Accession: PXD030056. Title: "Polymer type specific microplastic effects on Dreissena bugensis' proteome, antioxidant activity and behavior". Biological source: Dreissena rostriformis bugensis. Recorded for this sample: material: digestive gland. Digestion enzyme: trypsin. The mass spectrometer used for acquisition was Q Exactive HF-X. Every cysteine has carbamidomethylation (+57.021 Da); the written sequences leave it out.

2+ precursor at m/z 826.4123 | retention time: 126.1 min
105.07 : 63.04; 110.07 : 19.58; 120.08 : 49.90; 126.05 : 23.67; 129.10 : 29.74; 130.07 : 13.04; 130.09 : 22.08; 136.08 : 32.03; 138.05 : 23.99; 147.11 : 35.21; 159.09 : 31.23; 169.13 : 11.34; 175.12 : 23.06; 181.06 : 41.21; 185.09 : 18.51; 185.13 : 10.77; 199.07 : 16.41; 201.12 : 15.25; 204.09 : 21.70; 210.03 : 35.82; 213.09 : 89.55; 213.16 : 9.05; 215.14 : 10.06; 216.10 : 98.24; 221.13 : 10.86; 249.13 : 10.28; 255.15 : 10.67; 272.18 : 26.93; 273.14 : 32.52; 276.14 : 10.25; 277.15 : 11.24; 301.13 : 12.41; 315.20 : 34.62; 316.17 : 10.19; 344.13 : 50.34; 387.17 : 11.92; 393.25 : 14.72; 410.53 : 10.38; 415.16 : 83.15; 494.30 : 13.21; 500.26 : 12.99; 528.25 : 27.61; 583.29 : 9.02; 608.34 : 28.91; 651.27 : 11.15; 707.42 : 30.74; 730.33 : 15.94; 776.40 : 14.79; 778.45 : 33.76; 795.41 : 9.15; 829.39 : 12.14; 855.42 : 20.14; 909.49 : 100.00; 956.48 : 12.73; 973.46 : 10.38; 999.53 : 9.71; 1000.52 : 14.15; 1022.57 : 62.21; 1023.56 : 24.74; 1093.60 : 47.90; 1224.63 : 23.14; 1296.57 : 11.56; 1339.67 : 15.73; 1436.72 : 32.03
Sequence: SQPDMAIMAVNTFVK (0.99)
Calculated monoisotopic mass: 1650.8109 Da | Order taken from the database: S1-Q2, F13-V14
Peak annotations:
120.08: F immonium
129.10: y1-H2O
130.09: y1-NH3
147.11: y1
199.07: b2-NH3
216.10: b2
316.17: internal MAI
344.13: internal PDM
393.25: y3
415.16: internal PDMA
494.30: y4
528.25: internal PDMAI
608.34: y5
707.42: y6
778.45: y7
909.49: y8
1022.57: y9
1093.60: y10
1224.63: y11
1339.67: y12
1436.72: y13